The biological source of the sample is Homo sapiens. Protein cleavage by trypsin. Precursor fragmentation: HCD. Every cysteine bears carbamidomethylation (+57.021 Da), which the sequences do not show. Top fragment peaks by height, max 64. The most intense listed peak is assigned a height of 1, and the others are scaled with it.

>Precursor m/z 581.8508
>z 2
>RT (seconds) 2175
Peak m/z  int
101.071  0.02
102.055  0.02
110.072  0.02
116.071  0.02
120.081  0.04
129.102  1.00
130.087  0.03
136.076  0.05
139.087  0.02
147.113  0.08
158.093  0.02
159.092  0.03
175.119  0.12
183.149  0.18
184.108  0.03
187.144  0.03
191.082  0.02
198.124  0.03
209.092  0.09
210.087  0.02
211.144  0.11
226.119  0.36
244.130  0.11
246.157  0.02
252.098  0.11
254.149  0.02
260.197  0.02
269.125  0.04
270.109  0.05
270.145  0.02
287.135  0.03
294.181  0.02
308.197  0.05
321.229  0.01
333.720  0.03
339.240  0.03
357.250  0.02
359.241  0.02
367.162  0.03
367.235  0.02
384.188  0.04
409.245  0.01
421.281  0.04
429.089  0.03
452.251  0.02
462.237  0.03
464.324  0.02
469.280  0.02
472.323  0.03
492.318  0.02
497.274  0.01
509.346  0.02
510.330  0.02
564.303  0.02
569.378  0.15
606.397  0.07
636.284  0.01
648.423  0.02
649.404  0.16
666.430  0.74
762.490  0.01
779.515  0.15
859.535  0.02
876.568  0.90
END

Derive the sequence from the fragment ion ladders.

The 2+ precursor ion, m/z 581.8508, has neutral mass 1161.687 Da.

y ions, from the C-terminus, starting at water plus a proton (19.018):
y1 175.119: +156.101 = R
y2 246.157: +71.038 = A
y3 359.241: +113.084 = L/I
y4 472.323: +113.082 = L/I
y5 569.378: +97.055 = P
y6 666.430: +97.052 = P
y7 779.515: +113.085 = L/I
y8 876.568: +97.053 = P
From the last y ion to the whole peptide (MH+): 286.13 = a gap that this step does not resolve

Beginning at a proton (1.007), read the b ions from the N-terminus:
b? 287.135: +286.128 = a gap that this step does not resolve
b? 384.188: +97.053 = P
b? 497.274: +113.086 = L/I

Combined: <286.128>PLPPLLAR. These steps give only the mass of each gap. I and L are not distinguished.

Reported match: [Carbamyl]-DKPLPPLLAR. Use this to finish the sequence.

Gap 286.128 -> [Carbamyl]-DK (286.128)
Calculated mass 1161.687 Da; observed 1161.687 Da.

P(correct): 99%
Marked peaks:
- 158.09: y1-NH3
- 175.12: y1
- 183.15: PL-CO internal
- 211.14: PL internal
- 246.16: y2
- 269.13: b2-H2O
- 270.11: b2-NH3
- 287.14: b2
- 308.20: PLP internal
- 333.72: y6²⁺
- 339.24: KPL internal
- 359.24: y3
- 367.16: b3-NH3
- 384.19: b3
- 421.28: LPPL internal
- 469.28: a4
- 472.32: y4
- 492.32: PPLLA internal
- 497.27: b4
- 569.38: y5
- 649.40: y6-NH3
- 666.43: y6
- 762.49: y7-NH3
- 779.52: y7
- 859.54: y8-NH3
- 876.57: y8